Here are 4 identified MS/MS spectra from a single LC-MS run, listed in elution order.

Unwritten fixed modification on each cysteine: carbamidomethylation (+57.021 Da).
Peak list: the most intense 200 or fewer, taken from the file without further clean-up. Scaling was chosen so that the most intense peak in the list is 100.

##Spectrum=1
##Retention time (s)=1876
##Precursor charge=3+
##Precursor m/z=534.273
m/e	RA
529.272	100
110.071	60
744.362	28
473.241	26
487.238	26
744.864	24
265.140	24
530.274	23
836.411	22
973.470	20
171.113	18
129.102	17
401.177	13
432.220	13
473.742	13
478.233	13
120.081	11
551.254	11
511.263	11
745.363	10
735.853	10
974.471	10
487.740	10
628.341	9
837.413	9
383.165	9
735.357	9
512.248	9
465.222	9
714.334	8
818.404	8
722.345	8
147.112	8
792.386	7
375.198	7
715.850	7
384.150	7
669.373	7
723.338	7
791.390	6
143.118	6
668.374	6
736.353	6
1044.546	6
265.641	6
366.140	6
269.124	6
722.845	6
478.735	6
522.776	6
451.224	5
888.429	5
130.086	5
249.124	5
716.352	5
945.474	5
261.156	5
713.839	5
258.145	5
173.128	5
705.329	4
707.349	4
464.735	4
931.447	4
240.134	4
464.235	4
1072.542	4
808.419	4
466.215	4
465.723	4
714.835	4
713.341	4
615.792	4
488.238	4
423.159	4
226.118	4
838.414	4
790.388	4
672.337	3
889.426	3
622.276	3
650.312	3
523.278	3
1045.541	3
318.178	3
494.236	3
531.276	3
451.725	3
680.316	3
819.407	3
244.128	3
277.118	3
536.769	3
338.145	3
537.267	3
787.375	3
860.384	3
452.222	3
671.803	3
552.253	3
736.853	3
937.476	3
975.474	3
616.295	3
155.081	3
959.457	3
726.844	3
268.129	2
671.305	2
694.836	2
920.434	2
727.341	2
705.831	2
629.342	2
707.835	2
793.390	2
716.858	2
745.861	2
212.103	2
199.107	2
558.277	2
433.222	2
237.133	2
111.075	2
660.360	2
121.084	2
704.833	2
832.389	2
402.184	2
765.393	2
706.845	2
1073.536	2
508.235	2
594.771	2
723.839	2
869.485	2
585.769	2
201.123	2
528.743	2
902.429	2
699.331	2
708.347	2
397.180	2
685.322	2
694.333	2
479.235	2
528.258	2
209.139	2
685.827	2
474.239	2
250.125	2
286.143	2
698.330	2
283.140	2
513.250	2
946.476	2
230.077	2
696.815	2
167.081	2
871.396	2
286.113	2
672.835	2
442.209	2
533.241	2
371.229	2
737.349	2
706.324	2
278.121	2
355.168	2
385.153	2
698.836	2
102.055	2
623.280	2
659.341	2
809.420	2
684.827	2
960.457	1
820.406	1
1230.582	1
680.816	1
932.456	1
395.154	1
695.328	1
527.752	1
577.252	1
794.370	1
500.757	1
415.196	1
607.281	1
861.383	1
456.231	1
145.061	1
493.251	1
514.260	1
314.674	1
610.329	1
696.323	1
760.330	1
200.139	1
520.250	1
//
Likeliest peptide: IGSLDNITHVPGGGNK + a sodium ion in place of a proton (+21.982 Da) (site open)
Estimated confidence: 90%
Annotated peaks: 147.11: y1, 261.16: y2, 318.18: y3, 375.20: y4, 432.22: y5, 529.27: y6, 265.14: y6(2+), 628.34: y7, 314.67: y7(2+), 765.39: y8, 1230.58: y12, 615.79: y12(2+), 672.34: y13(2+), 715.85: y14(2+), 744.36: y15(2+), 171.11: b2, 258.15: b3, 371.23: b4, 508.24: b5, 622.28: b6, 735.36: b7, 836.41: b8, 973.47: b9, 487.24: b9(2+), 1072.54: b10, 536.77: b10(2+), 129.10: y1-H2O, 130.09: y1-NH3, 244.13: y2-NH3, 415.20: y5-NH3, 512.25: y6-NH3, 607.28: y12-NH3(2+), 706.85: y14-H2O(2+), 735.85: y15-NH3(2+), 240.13: b3-H2O, 818.40: b8-H2O, 478.23: b9-H2O(2+), 528.26: b10-NH3(2+), 143.12: a2, 808.42: a8, 945.47: a9, 1044.55: a10, 145.06: GS internal, 155.08: PG internal, 173.13: SL-CO internal, 201.12: SL internal, 209.14: HV-CO internal, 212.10: PGG internal, 237.13: HV internal, 269.12: PGGG internal, 286.11: GGGN internal, 383.17: PGGGN internal, 395.15: GSLD(na) internal, 110.07: H immonium, 111.08: H immonium+i, 265.64: y6(2+)+i, 433.22: y5+i, 478.74: b9-H2O(2+)+i, 479.24: b9-H2O(2+)+2i, 487.74: b9(2+)+i, 488.24: b9(2+)+2i, 513.25: y6-NH3+i, 530.27: y6+i, 531.28: y6+2i, 537.27: b10(2+)+i, 616.30: y12(2+)+i, 623.28: b6+i, 629.34: y7+i, 672.84: y13(2+)+i, 716.35: y14(2+)+i, 716.86: y14(2+)+2i, 736.35: y15-NH3(2+)+i, 736.85: y15-NH3(2+)+2i, 737.35: y15-NH3(2+)+3i, 744.86: y15(2+)+i, 745.36: y15(2+)+2i, 745.86: y15(2+)+3i, 809.42: a8+i, 819.41: b8-H2O+i, 820.41: b8-H2O+2i, 837.41: b8+i, 838.41: b8+2i, 946.48: a9+i, 974.47: b9+i, 975.47: b9+2i, 1045.54: a10+i, 1073.54: b10+i

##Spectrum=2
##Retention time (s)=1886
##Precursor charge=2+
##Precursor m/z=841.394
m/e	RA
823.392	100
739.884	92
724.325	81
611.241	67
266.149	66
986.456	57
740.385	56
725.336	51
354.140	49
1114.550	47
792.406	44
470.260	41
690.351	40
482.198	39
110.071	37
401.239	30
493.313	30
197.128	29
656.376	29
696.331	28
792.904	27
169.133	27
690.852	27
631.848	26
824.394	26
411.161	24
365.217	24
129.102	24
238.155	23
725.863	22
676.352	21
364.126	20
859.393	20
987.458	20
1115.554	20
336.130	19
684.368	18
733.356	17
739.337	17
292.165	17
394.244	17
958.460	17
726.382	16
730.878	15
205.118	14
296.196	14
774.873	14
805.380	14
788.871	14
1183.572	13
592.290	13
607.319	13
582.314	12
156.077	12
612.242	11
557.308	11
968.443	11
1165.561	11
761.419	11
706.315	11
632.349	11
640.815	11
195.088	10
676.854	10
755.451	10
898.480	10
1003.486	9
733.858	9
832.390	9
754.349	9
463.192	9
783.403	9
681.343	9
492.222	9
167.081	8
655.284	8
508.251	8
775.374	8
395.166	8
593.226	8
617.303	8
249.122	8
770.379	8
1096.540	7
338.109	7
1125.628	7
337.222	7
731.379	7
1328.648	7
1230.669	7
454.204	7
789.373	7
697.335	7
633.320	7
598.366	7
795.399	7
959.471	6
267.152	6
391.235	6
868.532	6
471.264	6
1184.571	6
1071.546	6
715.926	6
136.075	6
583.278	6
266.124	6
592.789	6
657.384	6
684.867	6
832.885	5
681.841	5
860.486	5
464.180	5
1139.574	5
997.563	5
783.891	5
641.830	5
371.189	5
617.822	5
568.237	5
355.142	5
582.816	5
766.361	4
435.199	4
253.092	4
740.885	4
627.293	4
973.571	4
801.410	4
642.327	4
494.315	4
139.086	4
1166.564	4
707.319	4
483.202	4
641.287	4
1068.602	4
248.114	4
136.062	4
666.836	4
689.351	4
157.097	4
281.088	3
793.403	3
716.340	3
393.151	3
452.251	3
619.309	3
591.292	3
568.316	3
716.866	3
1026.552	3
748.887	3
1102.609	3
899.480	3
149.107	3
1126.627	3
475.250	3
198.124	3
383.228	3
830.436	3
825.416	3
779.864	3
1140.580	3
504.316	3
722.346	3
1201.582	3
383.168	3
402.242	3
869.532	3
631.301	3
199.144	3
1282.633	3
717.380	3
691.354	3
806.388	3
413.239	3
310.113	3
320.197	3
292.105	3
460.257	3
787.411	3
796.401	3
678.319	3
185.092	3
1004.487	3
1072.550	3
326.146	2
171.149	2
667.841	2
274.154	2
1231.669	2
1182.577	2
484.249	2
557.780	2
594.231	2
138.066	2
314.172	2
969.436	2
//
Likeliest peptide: TDHGAEIVYKS(ph)PVVS
Estimated confidence: 99%
PTMs: phosphorylation on S11
Share of listed intensity explained: 65%
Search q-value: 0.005
Order taken from the database: T1-D2, P12-V13
Annotated peaks: 205.12: y2, 401.24: y4, 568.24: y5, 696.33: y6, 859.39: y7, 958.46: y8, 1071.55: y9, 1328.65: y12, 733.36: y13(2+), 354.14: b3, 411.16: b4, 482.20: b5, 611.24: b6, 724.33: b7, 823.39: b8, 986.46: b9, 1114.55: b10, 557.78: b10(2+), 739.34: b13(2+), 788.87: b14(2+), 383.23: y4-H2O, 470.26: y5-H3PO4, 678.32: y6-H2O, 761.42: y7-H3PO4, 860.49: y8-H3PO4, 973.57: y9-H3PO4, 1102.61: y10-H3PO4, 1182.58: y10-H2O, 1230.67: y12-H3PO4, 684.37: y13-H3PO4(2+), 336.13: b3-H2O, 393.15: b4-H2O, 593.23: b6-H2O, 706.32: b7-H2O, 805.38: b8-H2O, 968.44: b9-H2O, 1096.54: b10-H2O, 1183.57: b11-H3PO4, 592.29: b11-H3PO4(2+), 640.82: b12-H3PO4(2+), 690.35: b13-H3PO4(2+), 739.88: b14-H3PO4(2+), 779.86: b14-H2O(2+), 326.15: a3, 383.17: a4, 454.20: a5, 795.40: a8, 792.41: precursor-H3PO4(2+), 832.39: precursor-H2O(2+), 169.13: PV-CO internal, 171.15: VV-CO internal, 195.09: HG internal, 197.13: PV internal, 199.14: VV internal, 253.09: DH internal, 266.12: HGA internal, 292.17: YK internal, 296.20: PVV internal, 310.11: DHG internal, 314.17: AEI internal, 364.13: S(ph)PV internal, 371.19: GAEI internal, 391.24: VYK internal, 395.17: HGAE internal, 413.24: AEIV internal, 463.19: S(ph)PVV internal, 492.22: KS(ph)PV internal, 504.32: IVYK internal, 110.07: H immonium, 136.08: Y immonium, 355.14: b3+i, 402.24: y4+i, 471.26: y5-H3PO4+i, 483.20: b5+i, 592.79: b11-H3PO4(2+)+i, 594.23: b6-H2O+i, 612.24: b6+i, 684.87: y13-H3PO4(2+)+i, 690.85: b13-H3PO4(2+)+i, 691.35: b13-H3PO4(2+)+2i, 697.34: y6+i, 707.32: b7-H2O+i, 733.86: y13(2+)+i, 740.39: b14-H3PO4(2+)+i, 740.89: b14-H3PO4(2+)+2i, 789.37: b14(2+)+i, 792.90: precursor-H3PO4(2+)+i, 793.40: precursor-H3PO4(2+)+2i, 796.40: a8+i, 806.39: b8-H2O+i, 824.39: b8+i, 832.89: precursor-H2O(2+)+i, 959.47: y8+i, 987.46: b9+i, 1072.55: y9+i, 1115.55: b10+i, 1184.57: b11-H3PO4+i, 1231.67: y12-H3PO4+i

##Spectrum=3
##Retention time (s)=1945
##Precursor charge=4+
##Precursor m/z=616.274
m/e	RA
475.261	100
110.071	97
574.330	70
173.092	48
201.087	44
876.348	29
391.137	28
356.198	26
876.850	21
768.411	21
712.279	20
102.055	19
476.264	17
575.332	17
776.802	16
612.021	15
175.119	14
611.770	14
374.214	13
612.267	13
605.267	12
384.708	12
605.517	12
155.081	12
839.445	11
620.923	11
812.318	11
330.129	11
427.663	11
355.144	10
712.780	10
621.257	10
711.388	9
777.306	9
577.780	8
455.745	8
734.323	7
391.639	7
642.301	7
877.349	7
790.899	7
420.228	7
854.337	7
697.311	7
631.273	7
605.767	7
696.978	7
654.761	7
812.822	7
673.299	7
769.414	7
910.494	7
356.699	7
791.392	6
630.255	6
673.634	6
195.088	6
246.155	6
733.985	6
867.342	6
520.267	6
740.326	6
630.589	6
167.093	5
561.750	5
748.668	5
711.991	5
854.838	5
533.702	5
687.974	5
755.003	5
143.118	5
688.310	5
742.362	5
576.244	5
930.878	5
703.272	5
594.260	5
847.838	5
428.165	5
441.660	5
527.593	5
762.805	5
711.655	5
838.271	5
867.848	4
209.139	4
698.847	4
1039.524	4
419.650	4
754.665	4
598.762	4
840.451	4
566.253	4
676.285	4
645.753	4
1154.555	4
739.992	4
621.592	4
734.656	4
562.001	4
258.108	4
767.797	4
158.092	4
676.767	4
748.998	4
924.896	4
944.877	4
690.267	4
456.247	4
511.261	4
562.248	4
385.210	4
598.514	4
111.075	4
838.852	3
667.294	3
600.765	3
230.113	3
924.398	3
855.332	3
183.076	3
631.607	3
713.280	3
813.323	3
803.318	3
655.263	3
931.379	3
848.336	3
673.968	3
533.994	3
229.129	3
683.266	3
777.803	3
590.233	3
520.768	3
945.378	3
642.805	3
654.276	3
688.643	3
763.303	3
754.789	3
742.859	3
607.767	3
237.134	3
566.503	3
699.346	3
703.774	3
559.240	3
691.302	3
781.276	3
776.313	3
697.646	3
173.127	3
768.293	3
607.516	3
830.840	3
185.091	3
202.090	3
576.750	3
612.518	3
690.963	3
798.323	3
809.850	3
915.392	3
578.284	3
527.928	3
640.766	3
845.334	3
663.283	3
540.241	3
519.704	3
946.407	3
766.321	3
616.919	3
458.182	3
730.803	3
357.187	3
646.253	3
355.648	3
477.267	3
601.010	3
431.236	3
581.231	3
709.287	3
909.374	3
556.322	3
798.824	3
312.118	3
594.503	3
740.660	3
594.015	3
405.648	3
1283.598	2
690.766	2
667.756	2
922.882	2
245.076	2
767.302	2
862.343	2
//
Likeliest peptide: AEEAGIGDTPSLEDEAAGHVTQAR with a calcium ion in place of two protons (+37.947 Da); the site is not settled
Estimated confidence: 90%
Annotated peaks: 175.12: y1, 246.16: y2, 374.21: y3, 475.26: y4, 574.33: y5, 711.39: y6, 356.20: y6(2+), 768.41: y7, 384.71: y7(2+), 839.45: y8, 420.23: y8(2+), 455.75: y9(2+), 1039.52: y10, 520.27: y10(2+), 1154.56: y11, 577.78: y11(2+), 1283.60: y12, 642.30: y12(2+), 698.85: y13(2+), 742.36: y14(2+), 527.59: y15(3+), 946.41: y18(2+), 631.27: y18(3+), 687.97: y20(3+), 711.66: y21(3+), 533.99: y21(4+), 754.67: y22(3+), 566.25: y22(4+), 598.51: y23(4+), 201.09: b2, 330.13: b3, 458.18: b5, 944.88: b19(2+), 158.09: y1-NH3, 229.13: y2-NH3, 357.19: y3-NH3, 556.32: y5-H2O, 511.26: y10-H2O(2+), 183.08: b2-H2O, 312.12: b3-H2O, 173.09: a2, 611.77: precursor-H2O(4+), 612.02: precursor-NH3(4+), 167.09: GH-CO internal, 185.09: PS internal, 195.09: GH internal, 209.14: HV-CO internal, 230.11: TQ internal, 237.13: HV internal, 245.08: ED internal, 258.11: EAG internal, 102.06: E immonium, 110.07: H immonium, 111.08: H immonium+i, 202.09: b2+i, 356.70: y6(2+)+i, 385.21: y7(2+)+i, 456.25: y9(2+)+i, 476.26: y4+i, 477.27: y4+2i, 520.77: y10(2+)+i, 527.93: y15(3+)+i, 566.50: y22(4+)+i, 575.33: y5+i, 578.28: y11(2+)+i, 598.76: y23(4+)+i, 612.27: precursor-NH3(4+)+i, 612.52: precursor-NH3(4+)+2i, 631.61: y18(3+)+i, 642.81: y12(2+)+i, 688.31: y20(3+)+i, 688.64: y20(3+)+2i, 699.35: y13(2+)+i, 711.99: y21(3+)+i, 742.86: y14(2+)+i, 755.00: y22(3+)+i, 769.41: y7+i, 840.45: y8+i, 945.38: b19(2+)+i

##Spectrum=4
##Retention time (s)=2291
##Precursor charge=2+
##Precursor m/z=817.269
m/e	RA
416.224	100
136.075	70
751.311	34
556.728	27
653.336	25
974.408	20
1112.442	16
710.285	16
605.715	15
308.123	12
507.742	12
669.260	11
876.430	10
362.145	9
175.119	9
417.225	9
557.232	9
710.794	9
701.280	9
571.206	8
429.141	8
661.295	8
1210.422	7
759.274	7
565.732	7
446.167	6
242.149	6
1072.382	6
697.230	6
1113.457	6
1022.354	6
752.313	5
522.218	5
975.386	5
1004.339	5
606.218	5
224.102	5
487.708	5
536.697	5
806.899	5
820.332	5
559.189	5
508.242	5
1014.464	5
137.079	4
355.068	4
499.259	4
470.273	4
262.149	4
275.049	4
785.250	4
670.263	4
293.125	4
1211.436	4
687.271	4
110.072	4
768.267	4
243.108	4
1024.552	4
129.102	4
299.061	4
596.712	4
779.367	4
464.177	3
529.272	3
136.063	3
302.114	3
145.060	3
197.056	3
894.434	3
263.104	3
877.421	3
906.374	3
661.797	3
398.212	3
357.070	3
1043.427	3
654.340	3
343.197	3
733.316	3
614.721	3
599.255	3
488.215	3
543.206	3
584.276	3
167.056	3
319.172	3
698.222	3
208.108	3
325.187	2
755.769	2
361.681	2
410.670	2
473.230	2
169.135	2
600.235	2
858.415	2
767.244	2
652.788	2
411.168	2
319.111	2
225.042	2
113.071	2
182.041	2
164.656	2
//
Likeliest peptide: SGYSS(ph)PGS(ph)PGT(ph)PGSR
Estimated confidence: 95%
PTMs: phosphorylation on S5, phosphorylation on S8 and phosphorylation on T11
Share of listed intensity explained: 48%
Order taken from the database: S1-G2, S4-S5, P6-S8, P9-T11
Annotated peaks: 175.12: y1, 262.15: y2, 319.17: y3, 416.22: y4, 751.31: y7, 1072.38: y10, 536.70: y10(2+), 145.06: b2, 308.12: b3, 398.21: y4-H2O, 499.26: y5-H3PO4, 653.34: y7-H3PO4, 820.33: y8-H3PO4, 410.67: y8-H3PO4(2+), 974.41: y10-H3PO4, 487.71: y10-H3PO4(2+), 571.21: y11-H3PO4(2+), 614.72: y12-H3PO4(2+), 464.18: b5-H3PO4, 698.22: b7-H2O, 785.25: b8-H3PO4, 136.08: Y immonium, 137.08: Y immonium+i, 411.17: y8-H3PO4(2+)+i, 417.23: y4+i, 488.22: y10-H3PO4(2+)+i, 654.34: y7-H3PO4+i, 752.31: y7+i

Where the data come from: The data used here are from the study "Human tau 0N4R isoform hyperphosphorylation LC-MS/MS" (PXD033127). Sample source (organism): Homo sapiens. Recombinant tau reduced (DTT), alkylated (iodoacetamide), trypsin digested; nanoUPLC C18 2-40% B over 30 min; Q Exactive Orbitrap, resolution 35000, m/z 380-1500, top 20 HCD. The protease here was trypsin. Spectra from Q Exactive.